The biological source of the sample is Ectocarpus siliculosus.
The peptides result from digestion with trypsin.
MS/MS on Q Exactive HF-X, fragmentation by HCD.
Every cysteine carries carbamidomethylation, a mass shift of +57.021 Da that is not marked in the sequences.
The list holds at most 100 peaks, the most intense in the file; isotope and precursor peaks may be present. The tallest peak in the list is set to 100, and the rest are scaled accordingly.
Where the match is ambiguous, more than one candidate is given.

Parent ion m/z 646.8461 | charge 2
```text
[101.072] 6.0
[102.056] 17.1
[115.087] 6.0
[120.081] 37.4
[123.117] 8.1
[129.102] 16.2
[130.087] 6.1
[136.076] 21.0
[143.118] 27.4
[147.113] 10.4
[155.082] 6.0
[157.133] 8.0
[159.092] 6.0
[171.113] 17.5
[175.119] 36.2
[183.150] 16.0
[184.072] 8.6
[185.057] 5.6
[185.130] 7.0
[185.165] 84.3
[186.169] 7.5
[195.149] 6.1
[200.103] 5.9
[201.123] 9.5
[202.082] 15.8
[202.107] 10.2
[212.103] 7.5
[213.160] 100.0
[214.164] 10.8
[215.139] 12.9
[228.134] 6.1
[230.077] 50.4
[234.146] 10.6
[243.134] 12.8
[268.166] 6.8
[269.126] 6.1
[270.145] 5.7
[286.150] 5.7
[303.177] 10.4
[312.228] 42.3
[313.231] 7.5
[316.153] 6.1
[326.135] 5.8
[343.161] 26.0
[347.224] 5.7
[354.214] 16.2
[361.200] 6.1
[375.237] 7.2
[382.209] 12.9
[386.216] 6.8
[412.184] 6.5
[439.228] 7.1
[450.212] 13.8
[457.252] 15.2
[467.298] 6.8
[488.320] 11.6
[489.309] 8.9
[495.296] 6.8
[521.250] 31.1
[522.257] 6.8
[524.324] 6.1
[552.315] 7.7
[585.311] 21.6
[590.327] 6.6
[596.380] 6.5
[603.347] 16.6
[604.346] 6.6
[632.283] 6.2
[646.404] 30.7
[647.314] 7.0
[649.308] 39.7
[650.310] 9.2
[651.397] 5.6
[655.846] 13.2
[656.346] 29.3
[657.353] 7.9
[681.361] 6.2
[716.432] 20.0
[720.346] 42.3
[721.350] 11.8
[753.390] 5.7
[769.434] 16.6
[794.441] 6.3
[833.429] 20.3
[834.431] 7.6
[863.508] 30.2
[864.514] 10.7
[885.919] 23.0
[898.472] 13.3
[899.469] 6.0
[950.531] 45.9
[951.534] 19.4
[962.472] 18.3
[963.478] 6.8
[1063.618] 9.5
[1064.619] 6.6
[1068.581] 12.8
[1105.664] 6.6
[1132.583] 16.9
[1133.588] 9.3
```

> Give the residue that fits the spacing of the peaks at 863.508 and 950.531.
It works out to 87.023, which fits serine (S) (residue mass 87.032).

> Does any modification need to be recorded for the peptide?
No reportable modification.

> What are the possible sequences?
NDLSFLDLTVR [99%]

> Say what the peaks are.
imm F 120.081
y1 175.119
a2 202.082
b2 230.077
internal-DLS 316.153
b3-NH3 326.135
b3 343.161
y3 375.237
b4-H2O 412.184
y4 488.320
y5 603.347
y5 M+1 604.346
y6 716.432
y7 863.508
y7 M+1 864.514
y8 950.531
y8 M+1 951.534
y9 1063.618
y9 M+1 1064.619
Looks chimeric with: LVVIGGGPIGLELAQAM(+15.99)QR, charge 3, m/z 646.70; its peaks: b2 213.160, y2 303.177, b3 312.228, y3 450.212, y4 521.250, b7 596.380, y5 649.308, y6 720.346, y7 833.429, y8 962.472, b12 1105.664, y10 1132.583